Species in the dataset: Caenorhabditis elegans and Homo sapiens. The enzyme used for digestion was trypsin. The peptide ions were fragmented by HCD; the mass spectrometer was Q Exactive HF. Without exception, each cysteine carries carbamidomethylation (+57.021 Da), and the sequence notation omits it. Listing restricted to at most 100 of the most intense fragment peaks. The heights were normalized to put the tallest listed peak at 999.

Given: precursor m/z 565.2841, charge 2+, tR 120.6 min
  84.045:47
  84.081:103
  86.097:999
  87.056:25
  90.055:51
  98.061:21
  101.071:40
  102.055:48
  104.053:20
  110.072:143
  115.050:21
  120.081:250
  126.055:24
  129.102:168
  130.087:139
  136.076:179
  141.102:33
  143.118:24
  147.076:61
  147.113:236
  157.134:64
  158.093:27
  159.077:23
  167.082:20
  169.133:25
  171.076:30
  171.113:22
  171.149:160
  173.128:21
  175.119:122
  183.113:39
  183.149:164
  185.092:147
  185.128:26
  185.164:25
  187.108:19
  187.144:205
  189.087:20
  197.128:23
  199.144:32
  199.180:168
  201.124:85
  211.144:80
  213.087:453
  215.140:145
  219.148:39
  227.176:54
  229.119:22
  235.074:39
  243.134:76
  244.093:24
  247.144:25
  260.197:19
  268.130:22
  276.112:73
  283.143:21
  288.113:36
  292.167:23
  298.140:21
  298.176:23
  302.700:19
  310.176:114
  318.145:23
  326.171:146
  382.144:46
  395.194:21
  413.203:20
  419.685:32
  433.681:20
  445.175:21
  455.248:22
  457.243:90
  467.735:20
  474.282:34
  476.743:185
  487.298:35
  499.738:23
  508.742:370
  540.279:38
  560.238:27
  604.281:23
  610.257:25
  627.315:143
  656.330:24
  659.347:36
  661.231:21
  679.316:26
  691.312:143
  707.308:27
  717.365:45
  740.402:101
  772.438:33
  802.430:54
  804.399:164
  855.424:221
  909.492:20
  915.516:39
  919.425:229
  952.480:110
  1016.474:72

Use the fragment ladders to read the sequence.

Precursor m/z 565.2841 at 2+ works out to 1128.554 Da neutral mass.

In the y series, reading runs from the C-terminus and begins at water plus a proton (19.018):
y1 147.113: +128.095 = K
y2 310.176: +163.063 = Y
y3 457.243: +147.067 = F
y4 604.281: +147.038 = M(+15.99)
y5 691.312: +87.031 = S
y6 804.399: +113.087 = L/I
y7 919.425: +115.026 = D
y8 1016.474: +97.049 = P
From the final y ion to the whole peptide (MH+): 113.09 = L/I

b series, N-terminal residue first, counted from a proton (1.007):
b2 211.144: +210.137 = a mass that would fit L/I + P
b3 326.171: +115.027 = D

Answer: the peptide is LPDISM[+15.9949]FYK, with calculated mass 1128.553 Da. Caveat: nothing in these steps tells L from I.

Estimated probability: 0.99
Fragment matches: imm(L/I) (86.097), int(PD) (213.087), y8++ (508.742), imm(F) (120.081), y1 (147.113), y7 (919.425), y7-CH4SO (855.424), y8-CH4SO++ (476.743), imm(Y) (136.076), y1-H2O (129.102), a2 (183.149), y6 (804.399), int(PD-CO) (185.092), b3 (326.171), y5 (691.312), y5-CH4SO (627.315), y1-NH3 (130.087), y2 (310.176), y8-CH4SO (952.480), imm(K-NH3) (84.081), y6-CH4SO (740.402), y3 (457.243), int(IS) (201.124), b2 (211.144), y8 (1016.474), int(SM[+15.9949]F) (382.144), int(SM[+15.9949]) (235.074), int(IS-H2O) (183.113), y4-CH4SO (540.279), int(PDISM[+15.9949]) (560.238), int(PDISM[+15.9949]F) (707.308), a3 (298.176), y8-H2O++ (499.738), y2-H2O (292.167), y4 (604.281), int(DI) (229.119), int(IS-CO) (173.128), imm(M) (104.053), int(PDIS) (413.203)